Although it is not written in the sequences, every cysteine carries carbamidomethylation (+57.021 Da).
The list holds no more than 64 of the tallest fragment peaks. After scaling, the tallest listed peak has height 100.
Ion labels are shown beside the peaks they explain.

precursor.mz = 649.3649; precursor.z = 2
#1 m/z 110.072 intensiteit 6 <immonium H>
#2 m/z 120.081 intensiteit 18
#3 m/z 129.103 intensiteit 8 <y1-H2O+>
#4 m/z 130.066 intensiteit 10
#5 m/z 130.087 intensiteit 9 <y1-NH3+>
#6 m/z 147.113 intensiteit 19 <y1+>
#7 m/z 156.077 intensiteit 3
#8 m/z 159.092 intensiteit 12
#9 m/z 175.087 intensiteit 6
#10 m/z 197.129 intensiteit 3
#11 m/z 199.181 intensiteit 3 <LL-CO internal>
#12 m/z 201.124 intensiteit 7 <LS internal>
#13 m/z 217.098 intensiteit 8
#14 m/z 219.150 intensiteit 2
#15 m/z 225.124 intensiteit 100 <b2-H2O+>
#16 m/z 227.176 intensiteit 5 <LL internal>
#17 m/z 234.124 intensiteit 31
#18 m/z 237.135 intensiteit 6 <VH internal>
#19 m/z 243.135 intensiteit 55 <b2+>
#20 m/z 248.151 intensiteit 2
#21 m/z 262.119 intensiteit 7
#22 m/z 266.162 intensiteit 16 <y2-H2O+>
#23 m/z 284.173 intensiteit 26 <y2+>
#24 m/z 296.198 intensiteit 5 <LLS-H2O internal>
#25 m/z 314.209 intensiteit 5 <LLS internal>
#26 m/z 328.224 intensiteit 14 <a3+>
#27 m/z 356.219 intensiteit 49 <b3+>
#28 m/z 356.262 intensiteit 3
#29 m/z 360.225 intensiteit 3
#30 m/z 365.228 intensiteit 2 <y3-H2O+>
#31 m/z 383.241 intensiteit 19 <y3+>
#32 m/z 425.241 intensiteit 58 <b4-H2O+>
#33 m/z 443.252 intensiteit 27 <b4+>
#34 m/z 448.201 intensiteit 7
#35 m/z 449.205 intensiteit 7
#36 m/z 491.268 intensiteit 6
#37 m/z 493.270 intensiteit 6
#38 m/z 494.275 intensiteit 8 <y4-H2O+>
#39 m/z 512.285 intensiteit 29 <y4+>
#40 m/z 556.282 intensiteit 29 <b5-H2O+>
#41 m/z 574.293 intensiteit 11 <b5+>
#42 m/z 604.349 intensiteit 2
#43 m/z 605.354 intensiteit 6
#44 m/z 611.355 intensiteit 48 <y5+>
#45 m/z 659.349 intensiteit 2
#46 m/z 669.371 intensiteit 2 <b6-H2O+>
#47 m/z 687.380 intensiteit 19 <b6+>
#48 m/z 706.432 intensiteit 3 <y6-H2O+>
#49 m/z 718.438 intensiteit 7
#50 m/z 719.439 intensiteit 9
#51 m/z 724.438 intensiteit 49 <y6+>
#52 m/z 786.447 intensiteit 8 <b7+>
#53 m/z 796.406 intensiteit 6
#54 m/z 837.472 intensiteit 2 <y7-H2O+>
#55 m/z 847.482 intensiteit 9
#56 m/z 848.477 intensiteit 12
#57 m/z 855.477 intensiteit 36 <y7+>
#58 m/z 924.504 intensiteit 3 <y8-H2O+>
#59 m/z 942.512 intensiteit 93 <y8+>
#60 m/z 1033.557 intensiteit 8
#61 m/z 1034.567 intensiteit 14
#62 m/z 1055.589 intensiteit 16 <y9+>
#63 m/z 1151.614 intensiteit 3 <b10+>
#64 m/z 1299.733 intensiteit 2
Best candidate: (+42.01)-SLLSMLVEVHK, almost certain
Elemental formula: C58H100N14O17S
Share of listed intensity explained: 79%
Bond coverage: 9 of 10
From protein: Carboxypeptidase D (CPD, O75976)
Organism: Homo sapiens
Precursor neutral mass: 1296.715 Da
Order not shown by the fragments: S1-L2

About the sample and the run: The sample analysed here came from Homo sapiens. The peptides come from proteins digested with trypsin. Fragmented using HCD.